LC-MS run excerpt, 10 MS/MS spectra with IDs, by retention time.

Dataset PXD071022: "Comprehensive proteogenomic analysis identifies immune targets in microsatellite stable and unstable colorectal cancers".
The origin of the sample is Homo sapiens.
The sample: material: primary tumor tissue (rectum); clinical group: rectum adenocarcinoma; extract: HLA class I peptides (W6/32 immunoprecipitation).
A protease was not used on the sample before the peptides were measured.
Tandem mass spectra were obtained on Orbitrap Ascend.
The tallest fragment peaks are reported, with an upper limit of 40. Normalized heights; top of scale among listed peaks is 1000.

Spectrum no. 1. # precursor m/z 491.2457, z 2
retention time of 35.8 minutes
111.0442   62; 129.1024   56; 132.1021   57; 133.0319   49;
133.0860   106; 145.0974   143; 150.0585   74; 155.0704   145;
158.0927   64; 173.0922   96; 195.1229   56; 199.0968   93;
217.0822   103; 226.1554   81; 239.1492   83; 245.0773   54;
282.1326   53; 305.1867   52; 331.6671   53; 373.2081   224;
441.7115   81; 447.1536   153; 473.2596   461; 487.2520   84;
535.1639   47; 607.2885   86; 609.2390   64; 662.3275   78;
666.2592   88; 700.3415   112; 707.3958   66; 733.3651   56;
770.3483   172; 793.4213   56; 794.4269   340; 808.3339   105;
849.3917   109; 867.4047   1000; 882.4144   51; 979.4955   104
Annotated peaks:
441.7115  y8++
662.3275  b6
150.0585  y1
331.6671  b6++
882.4144  y8
Putative peptide: VPAEHQVAM, probability 0.90
Modified residues: none; Formula: C42H68N12O13S; Matched intensity: 7%; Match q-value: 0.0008; Protein match: Nucleolar protein 9 (NOP9, Q86U38); Position in protein: 465-473; Order taken from the database: P2-Q6, V7-A8

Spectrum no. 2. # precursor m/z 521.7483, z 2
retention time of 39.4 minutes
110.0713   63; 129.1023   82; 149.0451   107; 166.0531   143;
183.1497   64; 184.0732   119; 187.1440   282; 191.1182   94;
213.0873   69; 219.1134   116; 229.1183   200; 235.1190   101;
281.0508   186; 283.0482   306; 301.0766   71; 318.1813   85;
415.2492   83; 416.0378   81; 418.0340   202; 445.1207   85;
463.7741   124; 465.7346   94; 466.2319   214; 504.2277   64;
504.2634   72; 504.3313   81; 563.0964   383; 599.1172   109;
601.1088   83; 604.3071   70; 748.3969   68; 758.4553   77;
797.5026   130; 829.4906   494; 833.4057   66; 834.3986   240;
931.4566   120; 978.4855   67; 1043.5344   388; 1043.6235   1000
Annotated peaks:
166.0531  y1
235.1190  b2
748.3969  b7
110.0713  H immonium
Putative peptide: HPSELIAEM(ox), probability 0.90
Modified residues: oxidation on M9; Formula: C44H71N11O16S; Matched intensity: 6%; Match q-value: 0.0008; Protein match: Corepressor interacting with RBPJ 1 (CIR1, Q86X95); Position in protein: 166-174; Order taken from the database: H1-P2, S3-A7

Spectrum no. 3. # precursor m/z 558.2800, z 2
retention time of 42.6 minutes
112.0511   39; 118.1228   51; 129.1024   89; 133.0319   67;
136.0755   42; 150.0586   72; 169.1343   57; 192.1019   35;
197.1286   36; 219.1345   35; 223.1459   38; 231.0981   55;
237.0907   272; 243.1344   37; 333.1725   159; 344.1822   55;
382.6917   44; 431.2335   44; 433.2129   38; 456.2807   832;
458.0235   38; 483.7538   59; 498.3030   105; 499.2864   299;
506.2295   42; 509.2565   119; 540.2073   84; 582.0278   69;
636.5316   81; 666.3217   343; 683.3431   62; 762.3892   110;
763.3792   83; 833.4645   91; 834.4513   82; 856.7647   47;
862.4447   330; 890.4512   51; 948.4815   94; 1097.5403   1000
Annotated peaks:
666.3217  b6-NH3
862.4447  b8-NH3
237.0907  y2
333.1725  b6-H2O++
762.3892  b7-H2O
948.4815  b9-H2O
763.3792  b7-NH3
150.0586  y1
683.3431  b6
483.7538  b9++
431.2335  b8-H2O++
433.2129  y4
Putative peptide: QPVRSDPVSM, probability 0.90
Modified residues: none; Formula: C46H78N14O16S; Matched intensity: 32%; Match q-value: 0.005; Protein match: BCAS3 microtubule associated cell migration factor (BCAS3, Q9H6U6); Position in protein: 793-802; Order taken from the database: Q1-D6, P7-V8

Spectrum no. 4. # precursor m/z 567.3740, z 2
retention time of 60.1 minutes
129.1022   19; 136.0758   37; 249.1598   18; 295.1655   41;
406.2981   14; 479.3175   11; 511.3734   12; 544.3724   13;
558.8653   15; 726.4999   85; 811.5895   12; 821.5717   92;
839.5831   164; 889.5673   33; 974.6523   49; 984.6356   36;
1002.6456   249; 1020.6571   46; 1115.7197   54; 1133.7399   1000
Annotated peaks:
1133.7399  precursor
1002.6456  b8
839.5831  b7
821.5717  b7-H2O
726.4999  b6
974.6523  a8
295.1655  y2
136.0758  Y immonium
984.6356  b8-H2O
558.8653  precursor-NH3++
811.5895  a7
511.3734  b4
Putative peptide: RLLKSKLYL, probability 0.95
Modified residues: none; Formula: C54H96N14O12; Matched intensity: 90%; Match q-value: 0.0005; Protein match: Microsomal glutathione S-transferase 1 (MGST1, P10620); Position in protein: 147-155; Order taken from the database: R1-K4, S5-K6

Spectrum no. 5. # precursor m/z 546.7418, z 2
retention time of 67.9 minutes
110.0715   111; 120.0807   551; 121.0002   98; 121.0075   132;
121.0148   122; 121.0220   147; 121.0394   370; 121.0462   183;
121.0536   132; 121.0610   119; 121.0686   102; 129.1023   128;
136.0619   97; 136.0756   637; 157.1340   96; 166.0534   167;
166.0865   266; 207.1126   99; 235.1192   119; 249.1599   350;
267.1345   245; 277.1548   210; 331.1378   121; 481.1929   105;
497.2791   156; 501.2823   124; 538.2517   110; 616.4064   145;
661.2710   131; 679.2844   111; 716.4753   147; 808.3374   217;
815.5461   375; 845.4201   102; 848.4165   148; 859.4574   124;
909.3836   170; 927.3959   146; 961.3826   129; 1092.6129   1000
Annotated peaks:
120.0807  F immonium
166.0865  y1
267.1345  y2
808.3374  b7-H2O
909.3836  b8-H2O
927.3959  b8
661.2710  b6-H2O
331.1378  b6-H2O++
235.1192  b2
110.0715  H immonium
679.2844  b6
Putative peptide: HPDQNSFTF, probability 0.99
Modified residues: none; Formula: C49H65N13O16; Matched intensity: 27%; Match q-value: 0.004; Order taken from the database: H1-P2, D3-S6

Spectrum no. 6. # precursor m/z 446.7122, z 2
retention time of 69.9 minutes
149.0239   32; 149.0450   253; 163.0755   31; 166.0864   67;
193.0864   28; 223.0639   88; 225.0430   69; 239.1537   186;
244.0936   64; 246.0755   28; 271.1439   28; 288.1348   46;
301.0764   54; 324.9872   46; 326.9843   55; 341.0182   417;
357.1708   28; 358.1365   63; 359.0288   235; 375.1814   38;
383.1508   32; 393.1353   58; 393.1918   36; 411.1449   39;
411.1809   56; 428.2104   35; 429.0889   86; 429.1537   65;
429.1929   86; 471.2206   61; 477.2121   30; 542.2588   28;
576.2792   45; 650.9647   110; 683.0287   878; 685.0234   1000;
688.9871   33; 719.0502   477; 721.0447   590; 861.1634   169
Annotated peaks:
166.0864  y1
244.0936  b2
358.1365  b3
471.2206  b4
542.2588  b5
Putative peptide: NENLAANF, probability 0.90
Modified residues: none; Formula: C38H57N11O14; Matched intensity: 5%; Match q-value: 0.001; Order taken from the database: N1-E2, A6-N7

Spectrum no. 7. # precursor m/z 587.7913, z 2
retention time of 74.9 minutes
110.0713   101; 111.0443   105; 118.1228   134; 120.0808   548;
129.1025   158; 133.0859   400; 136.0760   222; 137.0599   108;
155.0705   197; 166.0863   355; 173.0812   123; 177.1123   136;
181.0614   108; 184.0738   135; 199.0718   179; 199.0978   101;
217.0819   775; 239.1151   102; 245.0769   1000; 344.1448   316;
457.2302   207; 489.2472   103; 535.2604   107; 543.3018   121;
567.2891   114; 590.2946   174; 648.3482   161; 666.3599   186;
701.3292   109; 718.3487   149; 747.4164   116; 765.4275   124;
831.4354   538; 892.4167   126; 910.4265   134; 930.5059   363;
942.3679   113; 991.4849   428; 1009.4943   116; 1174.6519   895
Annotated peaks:
245.0769  b2
217.0819  a2
120.0808  F immonium
831.4354  y7
991.4849  b9-H2O
930.5059  y8
166.0863  y1
344.1448  b3
457.2302  b4
590.2946  y5
718.3487  y6
910.4265  b8
892.4167  b8-H2O
1009.4943  b9
701.3292  y6-NH3
489.2472  y4
239.1151  internal TH
110.0713  H immonium
Putative peptide: DEVLQTHSVF, probability 0.99
Modified residues: none; Formula: C52H79N13O18; Matched intensity: 58%; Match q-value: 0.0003; Protein match: Ribosome maturation protein SBDS (SBDS, Q9Y3A5); Position in protein: 48-57; Order taken from the database: D1-E2, H7-S8

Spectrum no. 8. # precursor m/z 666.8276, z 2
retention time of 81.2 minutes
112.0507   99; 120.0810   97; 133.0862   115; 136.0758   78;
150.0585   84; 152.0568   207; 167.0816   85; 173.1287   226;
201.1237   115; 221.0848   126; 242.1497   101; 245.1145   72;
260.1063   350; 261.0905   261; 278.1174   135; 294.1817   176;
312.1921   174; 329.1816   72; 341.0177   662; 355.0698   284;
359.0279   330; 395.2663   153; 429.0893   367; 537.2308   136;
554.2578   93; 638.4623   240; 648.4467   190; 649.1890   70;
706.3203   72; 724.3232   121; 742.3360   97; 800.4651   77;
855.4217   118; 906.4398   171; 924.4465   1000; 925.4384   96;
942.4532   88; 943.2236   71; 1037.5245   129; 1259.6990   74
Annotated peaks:
924.4465  b9-H2O
260.1063  y2-H2O
261.0905  y2-NH3
537.2308  b5-NH3
278.1174  y2
1037.5245  b10-H2O
724.3232  b7-H2O
855.4217  b8
742.3360  b7
554.2578  b5
942.4532  b9
150.0585  y1
329.1816  internal SLQ
Putative peptide: QPVDNSTISLQM, probability 0.99
Modified residues: none; Formula: C55H93N15O21S; Matched intensity: 37%; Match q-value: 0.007; Protein match: Calponin-3 (CNN3, Q15417); Position in protein: 236-247; Order taken from the database: Q1-N5, S6-T7

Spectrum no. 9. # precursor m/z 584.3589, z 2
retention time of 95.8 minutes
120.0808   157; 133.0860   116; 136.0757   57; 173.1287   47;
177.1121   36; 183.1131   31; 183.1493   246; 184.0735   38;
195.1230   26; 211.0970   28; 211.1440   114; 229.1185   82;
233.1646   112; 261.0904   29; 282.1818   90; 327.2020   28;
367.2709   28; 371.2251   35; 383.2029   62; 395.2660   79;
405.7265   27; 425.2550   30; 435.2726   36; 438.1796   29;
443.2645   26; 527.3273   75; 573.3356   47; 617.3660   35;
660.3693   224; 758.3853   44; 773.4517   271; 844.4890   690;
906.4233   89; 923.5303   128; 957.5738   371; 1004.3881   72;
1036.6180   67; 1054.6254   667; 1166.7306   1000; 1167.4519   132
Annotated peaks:
844.4890  y8
1054.6254  y10
957.5738  y9
773.4517  y7
183.1493  a2
660.3693  y6
923.5303  b9
211.1440  b2
282.1818  internal PIA
229.1185  internal DI
395.2660  b4
1036.6180  b10
573.3356  y5
367.2709  a4
Putative peptide: IPIALSGRDIL, probability 0.99
Modified residues: none; Formula: C53H94N14O15; Matched intensity: 56%; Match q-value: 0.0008; Protein match: Probable ATP-dependent RNA helicase DDX6 (DDX6, P26196); Position in protein: 127-137; Order taken from the database: G7-D9

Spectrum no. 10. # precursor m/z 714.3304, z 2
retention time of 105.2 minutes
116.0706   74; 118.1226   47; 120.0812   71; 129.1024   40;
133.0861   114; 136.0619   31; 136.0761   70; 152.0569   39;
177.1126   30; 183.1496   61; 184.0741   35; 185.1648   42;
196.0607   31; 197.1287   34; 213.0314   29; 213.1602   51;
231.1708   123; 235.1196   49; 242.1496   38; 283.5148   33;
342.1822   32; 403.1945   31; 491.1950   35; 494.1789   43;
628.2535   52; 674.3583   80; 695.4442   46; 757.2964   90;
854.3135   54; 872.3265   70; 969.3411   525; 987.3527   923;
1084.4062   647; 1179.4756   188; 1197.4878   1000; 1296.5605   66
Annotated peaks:
1197.4878  b10
987.3527  b8
1084.4062  b9
969.3411  b8-H2O
1179.4756  b10-H2O
231.1708  y2
757.2964  b6
120.0812  F immonium
872.3265  b7
1296.5605  b11
854.3135  b7-H2O
628.2535  b5
213.1602  y2-H2O
235.1196  b2
494.1789  b8++
491.1950  internal PMDF
Putative peptide: HPMDFEDDPLVL, probability 0.99
Modified residues: none; Formula: C64H94N14O21S; Matched intensity: 81%; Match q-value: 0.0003; Protein match: 17S U2 SnRNP complex component HTATSF1 (HTATSF1, O43719); Position in protein: 273-284; Order taken from the database: H1-P2, M3-F5